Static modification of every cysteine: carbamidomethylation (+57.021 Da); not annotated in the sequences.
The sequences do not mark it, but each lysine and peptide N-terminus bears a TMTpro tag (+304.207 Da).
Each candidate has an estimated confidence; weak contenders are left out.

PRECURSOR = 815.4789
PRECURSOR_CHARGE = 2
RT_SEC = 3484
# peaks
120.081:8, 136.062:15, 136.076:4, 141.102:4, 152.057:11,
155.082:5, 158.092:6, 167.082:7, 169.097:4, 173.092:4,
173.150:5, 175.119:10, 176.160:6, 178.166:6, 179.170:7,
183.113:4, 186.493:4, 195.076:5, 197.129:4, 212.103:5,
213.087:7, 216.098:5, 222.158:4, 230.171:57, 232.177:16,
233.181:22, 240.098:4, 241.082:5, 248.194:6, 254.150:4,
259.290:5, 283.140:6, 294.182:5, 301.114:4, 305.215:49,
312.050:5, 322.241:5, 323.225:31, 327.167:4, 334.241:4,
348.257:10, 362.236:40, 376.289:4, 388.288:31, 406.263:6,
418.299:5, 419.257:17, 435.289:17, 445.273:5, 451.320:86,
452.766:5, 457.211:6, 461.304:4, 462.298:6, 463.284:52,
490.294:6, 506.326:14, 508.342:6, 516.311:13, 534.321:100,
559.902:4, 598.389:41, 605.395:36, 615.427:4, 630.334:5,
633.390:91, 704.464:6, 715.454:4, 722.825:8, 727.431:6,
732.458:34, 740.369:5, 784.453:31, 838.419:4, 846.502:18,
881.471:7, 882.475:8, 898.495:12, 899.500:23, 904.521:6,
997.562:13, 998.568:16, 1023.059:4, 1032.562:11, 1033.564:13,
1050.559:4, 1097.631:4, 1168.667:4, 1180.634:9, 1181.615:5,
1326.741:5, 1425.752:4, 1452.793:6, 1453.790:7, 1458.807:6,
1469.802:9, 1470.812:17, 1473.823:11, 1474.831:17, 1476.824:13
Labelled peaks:
451.320: y1 +K
598.389: y2 +F
727.431: y3 +E
784.453: y4 +G
898.495: y5 +N
997.562: y6 +V
362.236: b1 +G
463.284: b2 +T
534.321: b3 +A
633.390: b4 +V
732.458: b5 +V
846.502: b6 +N
1032.562: b8 +GE
881.471: y5-NH3
445.273: b2-H2O
516.311: b3-H2O
334.241: a1
435.289: a2
506.326: a3
605.395: a4
704.464: a5
155.082: TA-H2O internal
173.092: TA internal
301.114: NGE internal
120.081: imm. F
305.215: whole tag
882.475: y5-NH3 isotope
998.568: y6 isotope
1033.564: b8 isotope
Matches:
* GTAVVNGEFK (very high, 99%)
Chemical formula: C61[13C]14H122N14[15N]4O21 | Calculated mass: 1628.9383 Da | Precursor error: +3.0 ppm | Matched intensity: 56% | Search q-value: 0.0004 | Neutral mass: 1628.943 Da

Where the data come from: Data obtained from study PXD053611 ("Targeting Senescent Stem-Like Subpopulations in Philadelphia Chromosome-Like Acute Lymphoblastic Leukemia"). Sample species: Mus musculus. Experimental condition: run type: fraction series; material: leukemia cells from xenograft; health: CRLF2-rearranged Ph-like B-cell acute lymphoblastic leukemia; treatment: ruxolitinib in vivo; extract: TiO2 phosphopeptide enrichment; mixed channels: ruxolitinib 0, 3, 7, 28, 56 days in two xenograft models; fraction: 13. Protein cleavage by trypsin. Fragmentation was carried out by HCD, with Q Exactive HF as the instrument.